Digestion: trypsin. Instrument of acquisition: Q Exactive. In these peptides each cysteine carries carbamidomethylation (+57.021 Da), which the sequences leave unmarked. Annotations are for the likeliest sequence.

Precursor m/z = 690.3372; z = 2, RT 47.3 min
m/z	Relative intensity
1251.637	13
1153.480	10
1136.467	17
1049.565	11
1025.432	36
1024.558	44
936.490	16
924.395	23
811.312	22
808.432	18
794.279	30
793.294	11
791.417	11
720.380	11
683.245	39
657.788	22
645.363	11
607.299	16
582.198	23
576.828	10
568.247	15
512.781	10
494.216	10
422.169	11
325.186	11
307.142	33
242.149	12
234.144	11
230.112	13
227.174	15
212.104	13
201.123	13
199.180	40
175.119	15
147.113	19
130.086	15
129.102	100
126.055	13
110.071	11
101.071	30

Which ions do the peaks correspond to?
y1-H2O 129.10 | a2 199.18 | y5 683.25 | y8 1025.43 | y2 307.14 | Imm-Q 101.07 | y6-NH3 794.28 | y4 582.20 | y7 924.40 | y6 811.31 | y1 147.11 | y9-NH3 1136.47 | y1-NH3 130.09 | b2 227.17 | y9-H2O(2+) 568.25 | int. QT-H2O 212.10 | int. QT 230.11 | int. LQ 242.15 | y6-H2O 793.29 | y3 422.17 | y9 1153.48

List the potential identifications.
- ILQTIQTCDCK (confidence 99%)

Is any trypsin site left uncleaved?
Zero.

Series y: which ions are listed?
y1, y2, y3, y4, y5, y6, y7, y8 and y9.

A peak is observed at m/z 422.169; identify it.
The ion observed at m/z 422.169 is y3. It represents the last 3 residues (DCK), charge 1+.